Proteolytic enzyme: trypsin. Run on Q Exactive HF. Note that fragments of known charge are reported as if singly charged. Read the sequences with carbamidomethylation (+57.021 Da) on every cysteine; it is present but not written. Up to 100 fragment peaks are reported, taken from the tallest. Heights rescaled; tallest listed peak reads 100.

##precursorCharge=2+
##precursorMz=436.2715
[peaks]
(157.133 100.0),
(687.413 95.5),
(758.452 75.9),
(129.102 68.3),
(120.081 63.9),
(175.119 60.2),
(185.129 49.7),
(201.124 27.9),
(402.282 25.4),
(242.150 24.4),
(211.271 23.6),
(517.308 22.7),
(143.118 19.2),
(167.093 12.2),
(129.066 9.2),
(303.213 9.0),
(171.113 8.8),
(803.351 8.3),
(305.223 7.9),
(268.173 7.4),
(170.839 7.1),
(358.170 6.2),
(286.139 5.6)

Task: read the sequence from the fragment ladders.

Precursor m/z 436.2715, charge 2+, neutral mass 870.528 Da.

y-ion ladder, read starting at the C-terminus, from H2O plus a proton (19.018):
y1 175.119: +156.101 = R
y2 303.213: +128.094 = K
y3 402.282: +99.069 = V
y4 517.308: +115.026 = D
y6 687.413: +170.105 = a gap that could be A + V, or G + L/I
y7 758.452: +71.039 = A
From the last y ion up to MH+: 113.08 = L/I

In the b series, reading runs from the N-terminus and begins at a proton (1.007):
b2 185.129: +184.122 = a gap that could be A + L/I
b3 242.150: +57.021 = G

Joining the ladders at b 242.150 and y 517.308: 113.09 = L/I

The matched sequence, IAGLDVKR, has a theoretical mass of 870.529 Da. Caveat: nothing in these steps tells L from I.

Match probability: 0.99
Explained peaks:
| m/z | ion |
|---|---|
| 129.07 | internal-AG |
| 143.12 | internal-GL-CO |
| 157.13 | a(2)+ |
| 171.11 | internal-GL |
| 175.12 | y(1)+ |
| 185.13 | b(2)+ |
| 242.15 | b(3)+ |
| 286.14 | internal-GLD |
| 303.21 | y(2)+ |
| 402.28 | y(3)+ |
| 517.31 | y(4)+ |
| 687.41 | y(6)+ |
| 758.45 | y(7)+ |